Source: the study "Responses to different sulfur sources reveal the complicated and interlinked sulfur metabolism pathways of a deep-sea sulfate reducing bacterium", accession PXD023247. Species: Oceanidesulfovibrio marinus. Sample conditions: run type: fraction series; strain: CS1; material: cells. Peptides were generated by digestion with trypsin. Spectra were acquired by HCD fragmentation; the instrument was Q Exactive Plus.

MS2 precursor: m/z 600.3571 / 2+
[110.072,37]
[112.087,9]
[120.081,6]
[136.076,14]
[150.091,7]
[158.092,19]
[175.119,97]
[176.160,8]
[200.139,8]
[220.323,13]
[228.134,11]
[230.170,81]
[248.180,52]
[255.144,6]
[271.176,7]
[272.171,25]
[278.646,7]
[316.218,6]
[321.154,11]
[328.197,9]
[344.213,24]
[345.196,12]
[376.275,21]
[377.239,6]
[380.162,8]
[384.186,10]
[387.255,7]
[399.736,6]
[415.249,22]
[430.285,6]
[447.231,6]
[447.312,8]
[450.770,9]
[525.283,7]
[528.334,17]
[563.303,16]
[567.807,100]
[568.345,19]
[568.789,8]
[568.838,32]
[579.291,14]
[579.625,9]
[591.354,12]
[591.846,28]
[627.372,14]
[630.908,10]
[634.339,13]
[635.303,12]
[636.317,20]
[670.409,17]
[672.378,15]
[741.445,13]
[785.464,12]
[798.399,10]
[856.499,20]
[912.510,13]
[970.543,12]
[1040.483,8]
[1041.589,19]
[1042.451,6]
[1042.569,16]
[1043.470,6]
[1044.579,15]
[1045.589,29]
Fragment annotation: 175.119 = y1; 672.378 = y8; 785.464 = y9; 856.499 = y10; 344.213 = b1; 415.249 = b2; 528.334 = b3; 670.409 = b5; 741.445 = b6; 912.510 = b9; 158.092 = y1-NH3; 271.176 = y2-NH3; 328.197 = y3-NH3; 316.218 = a1; 387.255 = a2; 591.354 = p-H2O(2+); 591.846 = p-NH3(2+); 228.134 = int GGL; 112.087 = immonium R-NH3; 230.170 = cleaved tag
Candidates: {"[TMT6plex]-NALAAAGGGLR": 0.99}
Formula: C48[13C]4H91N16[15N]O15 | Calculated monoisotopic mass: 1198.6985 Da | Intensity explained: 39% | Cleavages seen: 7 of 10 | From protein: STAS domain-containing protein (DQK91_02210, A0A6P1ZQI3) | Protein positions: 246-256 | Organism: Oceanidesulfovibrio marinus | Specificity: one end was not made by the enzyme